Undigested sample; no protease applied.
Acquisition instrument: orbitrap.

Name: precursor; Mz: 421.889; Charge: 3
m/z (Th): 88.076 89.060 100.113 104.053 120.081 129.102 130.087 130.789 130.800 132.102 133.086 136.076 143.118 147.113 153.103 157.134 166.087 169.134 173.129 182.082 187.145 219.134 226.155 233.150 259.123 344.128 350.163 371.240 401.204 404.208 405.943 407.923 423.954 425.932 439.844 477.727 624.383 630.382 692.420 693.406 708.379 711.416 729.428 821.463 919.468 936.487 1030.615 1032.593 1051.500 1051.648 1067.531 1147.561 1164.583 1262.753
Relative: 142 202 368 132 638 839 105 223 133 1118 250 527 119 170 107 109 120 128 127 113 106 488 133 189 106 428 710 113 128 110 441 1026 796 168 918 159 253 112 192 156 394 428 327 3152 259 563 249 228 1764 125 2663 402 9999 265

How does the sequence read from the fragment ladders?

The precursor sits at m/z 421.889 with charge 3+, so the neutral mass is 1262.645 Da.

y series, read from the C-terminus, starting from water plus a proton (19.018):
y1 132.102: +113.084 = L/I
y2 233.150: +101.048 = T
y(n) 692.420: +459.270 = an open gap
y(n) 821.463: +129.043 = E
y(n) 936.487: +115.024 = D
y(n) 1067.531: +131.044 = M
y(n) 1164.583: +97.052 = P
Last y ion to whole peptide (MH+): 99.07 = V

What the steps support is VPMDE{459.270}TL; they leave the rest open. L is written for L/I.

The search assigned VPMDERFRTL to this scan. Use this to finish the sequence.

Gap 459.270 -> RFR (459.271)
The whole peptide comes to 1262.644 Da, against 1262.645 measured.

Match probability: 0.99
Assignments: {"imm M": 104.053, "imm F": 120.081, "y1": 132.102, "a2": 169.134, "y2": 233.150, "int PMD": 344.128, "y3-H2O": 371.240, "y5": 692.420, "y6": 821.463, "y7-NH3": 919.468, "y7": 936.487, "y8": 1067.531, "y9-NH3": 1147.561, "y9": 1164.583}